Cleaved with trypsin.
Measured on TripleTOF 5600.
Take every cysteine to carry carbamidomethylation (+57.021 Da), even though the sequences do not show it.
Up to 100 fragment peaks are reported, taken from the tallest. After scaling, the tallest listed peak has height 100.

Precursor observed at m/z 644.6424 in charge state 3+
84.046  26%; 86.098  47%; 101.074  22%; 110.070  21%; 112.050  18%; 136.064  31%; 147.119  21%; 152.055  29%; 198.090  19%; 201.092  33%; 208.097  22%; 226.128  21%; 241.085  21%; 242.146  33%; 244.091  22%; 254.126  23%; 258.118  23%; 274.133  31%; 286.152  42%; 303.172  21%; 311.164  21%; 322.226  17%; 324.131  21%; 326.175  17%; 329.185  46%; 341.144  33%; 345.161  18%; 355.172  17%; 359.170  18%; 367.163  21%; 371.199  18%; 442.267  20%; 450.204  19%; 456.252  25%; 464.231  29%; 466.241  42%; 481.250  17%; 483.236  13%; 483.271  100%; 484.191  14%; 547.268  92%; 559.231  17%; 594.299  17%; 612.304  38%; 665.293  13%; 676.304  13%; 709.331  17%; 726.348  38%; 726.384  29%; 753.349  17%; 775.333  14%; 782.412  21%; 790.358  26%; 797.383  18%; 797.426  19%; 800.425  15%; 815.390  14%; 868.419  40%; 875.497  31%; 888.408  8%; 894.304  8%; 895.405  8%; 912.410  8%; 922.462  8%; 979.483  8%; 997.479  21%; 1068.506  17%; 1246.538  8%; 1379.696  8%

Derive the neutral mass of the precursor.
Taking the proton mass 1.00728 off the m/z and then multiplying by 3 gives 1930.905 Da.

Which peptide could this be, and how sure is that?
1. LQSLQETAEAANEPM[Oxidation]QR [almost certain]

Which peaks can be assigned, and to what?
86.098 (immonium L/I), 242.146 (b2+), 274.133 (y4++), 286.152 (y2-NH3+), 303.172 (y2+), 329.185 (b3+), 341.144 (int(NEP)), 442.267 (b4+), 450.204 (y3+), 547.268 (y4+), 612.304 (y5-CH4SO+), 676.304 (y5+), 726.348 (y6-CH4SO+), 782.412 (b7-H2O+), 790.358 (y6+), 797.383 (y7-CH4SO+), 800.425 (b7+), 1068.506 (y10-CH4SO+)

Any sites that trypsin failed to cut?
Zero.

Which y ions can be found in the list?
y2, y3, y4, y5 and y6.

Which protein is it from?
Uncharacterized protein YkuJ (ykuJ, O34588), residues 11 to 27.

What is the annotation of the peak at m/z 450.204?
m/z 450.204: y3+, the last 3 residues (MQR), charge 1+.